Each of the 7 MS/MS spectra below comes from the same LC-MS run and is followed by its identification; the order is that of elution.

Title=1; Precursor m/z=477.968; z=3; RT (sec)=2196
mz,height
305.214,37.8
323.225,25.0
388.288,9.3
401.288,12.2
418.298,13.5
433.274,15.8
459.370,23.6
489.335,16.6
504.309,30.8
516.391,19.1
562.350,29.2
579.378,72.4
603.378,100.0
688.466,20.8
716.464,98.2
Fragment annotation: 579.378 -> y2 | 418.298 -> b1 | 489.335 -> b2 | 603.378 -> b3 | 716.464 -> b4 | 562.350 -> y2-NH3 | 688.466 -> a4 | 305.214 -> whole tag
Assignment: (tmtpro)-LANLHQK(tmtpro)
Estimated probability: 98%
Also possible: n/a

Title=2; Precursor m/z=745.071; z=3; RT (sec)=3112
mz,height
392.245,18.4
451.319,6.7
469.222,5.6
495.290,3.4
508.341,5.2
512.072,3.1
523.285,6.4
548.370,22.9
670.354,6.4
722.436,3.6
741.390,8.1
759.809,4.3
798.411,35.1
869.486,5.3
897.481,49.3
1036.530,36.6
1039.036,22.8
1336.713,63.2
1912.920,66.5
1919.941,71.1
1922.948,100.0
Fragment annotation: 451.319 -> y1 | 548.370 -> y2 | 722.436 -> y4 | 1336.713 -> y9 | 392.245 -> b1 | 523.285 -> b2 | 670.354 -> b3 | 741.390 -> b4 | 798.411 -> b5 | 897.481 -> b6 | 495.290 -> a2 | 869.486 -> a6
Assignment: (tmtpro)-SMFAGVPTMRESSPK(tmtpro)
Estimated probability: 99%
Also possible: n/a

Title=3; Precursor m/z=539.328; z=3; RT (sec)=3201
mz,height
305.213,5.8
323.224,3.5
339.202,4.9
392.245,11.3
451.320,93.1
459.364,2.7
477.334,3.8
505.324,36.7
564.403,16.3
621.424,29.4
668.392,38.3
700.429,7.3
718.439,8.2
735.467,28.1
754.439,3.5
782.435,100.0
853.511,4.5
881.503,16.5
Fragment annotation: 451.320 -> y1 | 564.403 -> y2 | 621.424 -> y3 | 735.467 -> y4 | 392.245 -> b1 | 505.324 -> b2 | 668.392 -> b3 | 782.435 -> b4 | 881.503 -> b5 | 718.439 -> y4-NH3 | 477.334 -> a2 | 754.439 -> a4 | 853.511 -> a5 | 305.213 -> whole tag
Assignment: (tmtpro)-SLYNVNGLK(tmtpro)
Estimated probability: 99%
Also possible: n/a

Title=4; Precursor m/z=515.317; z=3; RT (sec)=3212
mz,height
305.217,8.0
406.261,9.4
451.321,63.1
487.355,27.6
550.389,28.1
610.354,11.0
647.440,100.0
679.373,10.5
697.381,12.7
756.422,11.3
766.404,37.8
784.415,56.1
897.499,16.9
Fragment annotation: 451.321 -> y1 | 550.389 -> y2 | 647.440 -> y3 | 406.261 -> b1 | 610.354 -> b3 | 697.381 -> b4 | 784.415 -> b5 | 897.499 -> b6 | 679.373 -> b4-H2O | 766.404 -> b5-H2O | 756.422 -> a5 | 305.217 -> whole tag
Assignment: (tmtpro)-TFGSSLPVK(tmtpro)
Estimated probability: 99%
Also possible: n/a

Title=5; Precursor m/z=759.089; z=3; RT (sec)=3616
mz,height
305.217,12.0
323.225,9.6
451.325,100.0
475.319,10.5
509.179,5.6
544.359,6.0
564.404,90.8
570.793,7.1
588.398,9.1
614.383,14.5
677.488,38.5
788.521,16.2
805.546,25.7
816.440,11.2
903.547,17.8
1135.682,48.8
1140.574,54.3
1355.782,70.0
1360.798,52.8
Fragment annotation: 451.325 -> y1 | 564.404 -> y2 | 677.488 -> y3 | 805.546 -> y4 | 1135.682 -> y7 | 1140.574 -> b6 | 570.793 -> b6++ | 788.521 -> y4-NH3 | 305.217 -> whole tag
Assignment: (tmtpro)-YRNTWDC(cam)GLQILK(tmtpro)
Estimated probability: 90%
Also possible: n/a

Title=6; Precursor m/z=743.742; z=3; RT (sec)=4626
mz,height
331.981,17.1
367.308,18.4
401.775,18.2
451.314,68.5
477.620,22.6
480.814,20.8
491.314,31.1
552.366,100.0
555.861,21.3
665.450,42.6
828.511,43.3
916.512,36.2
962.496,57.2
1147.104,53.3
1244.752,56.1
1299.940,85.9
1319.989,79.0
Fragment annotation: 451.314 -> y1 | 552.366 -> y2 | 665.450 -> y3 | 828.511 -> y4 | 491.314 -> b2 | 962.496 -> b6
Assignment: (tmtpro)-SVPDC(cam)VLYYYLTK(tmtpro)
Estimated probability: 99%
Also possible: n/a

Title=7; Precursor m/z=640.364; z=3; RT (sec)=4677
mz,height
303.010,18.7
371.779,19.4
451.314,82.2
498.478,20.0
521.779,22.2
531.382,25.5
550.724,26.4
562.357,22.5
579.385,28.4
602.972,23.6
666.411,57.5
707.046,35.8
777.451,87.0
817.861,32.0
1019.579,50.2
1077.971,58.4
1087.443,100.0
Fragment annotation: 579.385 -> y2 | 666.411 -> y3 | 531.382 -> b2 | 777.451 -> b4 | 1019.579 -> b6 | 562.357 -> y2-NH3
Assignment: (tmtpro)-LLMDLESFSQK(tmtpro)
Estimated probability: 99%
Also possible: n/a

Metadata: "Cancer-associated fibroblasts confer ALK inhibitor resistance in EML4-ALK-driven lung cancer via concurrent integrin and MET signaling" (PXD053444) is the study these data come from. The sample material stems from Homo sapiens. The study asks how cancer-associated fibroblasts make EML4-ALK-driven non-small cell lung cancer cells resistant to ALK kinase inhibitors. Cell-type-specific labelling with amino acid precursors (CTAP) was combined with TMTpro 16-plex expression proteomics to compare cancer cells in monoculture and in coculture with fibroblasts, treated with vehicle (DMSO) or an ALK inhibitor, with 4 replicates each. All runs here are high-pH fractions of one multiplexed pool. The sample: run type: fraction series; extract: whole proteome (no phospho-enrichment); tmt channels: vehicle (DMSO) or ALK inhibitor (AL1), monoculture or coculture with fibroblasts, 4 replicates each; fraction: 23. Proteolysis was carried out with trypsin. Instrument | Q Exactive.